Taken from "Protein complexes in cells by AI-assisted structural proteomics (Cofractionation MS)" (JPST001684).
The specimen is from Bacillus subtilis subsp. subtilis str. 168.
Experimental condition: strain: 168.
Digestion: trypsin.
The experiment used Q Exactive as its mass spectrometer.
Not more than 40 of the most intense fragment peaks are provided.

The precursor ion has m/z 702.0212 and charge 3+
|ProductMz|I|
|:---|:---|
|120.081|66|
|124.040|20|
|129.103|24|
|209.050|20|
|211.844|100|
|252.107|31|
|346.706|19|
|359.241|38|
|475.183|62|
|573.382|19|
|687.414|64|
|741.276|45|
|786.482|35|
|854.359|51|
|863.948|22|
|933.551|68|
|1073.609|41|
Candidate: NHSDTEGIIGM[Oxidation]FVNTLAIR
ID confidence: 0.90
Molecular formula: C90H146N26O30S
Precursor mass error: -0.1 ppm
Matched intensity: 63%
Backbone bonds with an ion: 8 of 18
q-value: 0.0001
Taxon: Bacillus subtilis
Neutral mass: 2103.042 Da
Assigned peaks: 120.081 (F immonium); 252.107 (b2); 359.241 (y3); 573.382 (y5); 687.414 (y6); 741.276 (b7); 786.482 (y7); 854.359 (b8); 933.551 (y8); 1073.609 (y10-CH4SO)